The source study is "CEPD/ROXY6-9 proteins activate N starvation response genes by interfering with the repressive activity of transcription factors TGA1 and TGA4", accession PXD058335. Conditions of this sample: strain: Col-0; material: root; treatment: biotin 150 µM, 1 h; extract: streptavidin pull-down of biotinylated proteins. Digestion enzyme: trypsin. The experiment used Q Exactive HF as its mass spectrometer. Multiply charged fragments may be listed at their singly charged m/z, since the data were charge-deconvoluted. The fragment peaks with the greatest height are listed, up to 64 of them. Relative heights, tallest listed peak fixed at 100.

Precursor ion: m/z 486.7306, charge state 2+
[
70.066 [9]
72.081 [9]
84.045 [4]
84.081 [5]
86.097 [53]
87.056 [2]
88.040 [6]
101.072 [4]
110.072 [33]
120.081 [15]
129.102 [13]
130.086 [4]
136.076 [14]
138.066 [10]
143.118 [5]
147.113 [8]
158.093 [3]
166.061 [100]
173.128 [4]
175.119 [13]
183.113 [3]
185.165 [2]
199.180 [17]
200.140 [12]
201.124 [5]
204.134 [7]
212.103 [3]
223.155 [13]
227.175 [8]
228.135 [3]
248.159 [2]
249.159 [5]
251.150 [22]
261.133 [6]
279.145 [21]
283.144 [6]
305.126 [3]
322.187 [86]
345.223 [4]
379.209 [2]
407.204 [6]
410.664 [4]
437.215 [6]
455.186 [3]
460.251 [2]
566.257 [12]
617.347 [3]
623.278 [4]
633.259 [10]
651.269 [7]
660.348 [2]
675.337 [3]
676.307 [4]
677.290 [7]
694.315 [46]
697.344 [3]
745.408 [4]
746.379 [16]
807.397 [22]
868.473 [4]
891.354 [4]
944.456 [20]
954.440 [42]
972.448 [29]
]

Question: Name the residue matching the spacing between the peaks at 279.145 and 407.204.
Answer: Gap 128.059: glutamine (Q), residue mass 128.059.

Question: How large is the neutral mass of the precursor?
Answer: In daltons, 971.447, from (m/z − 1.00728) × 2.

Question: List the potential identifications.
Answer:
  (fo)-HIQEDFR, probability 0.85

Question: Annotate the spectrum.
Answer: {"175.119": "y1", "322.187": "y2", "437.215": "y3", "566.257": "y4", "694.315": "y5", "807.397": "y6", "166.061": "b1", "279.145": "b2", "407.204": "b3", "651.269": "b5", "158.093": "y1-NH3", "676.307": "y5-H2O", "677.290": "y5-NH3", "261.133": "b2-H2O", "633.259": "b5-H2O", "138.066": "a1", "251.150": "a2", "379.209": "a3", "623.278": "a5", "972.448": "precursor", "84.045": "immonium E-H2O", "86.097": "immonium L/I", "88.040": "immonium D", "101.072": "immonium Q", "110.072": "immonium H", "120.081": "immonium F"}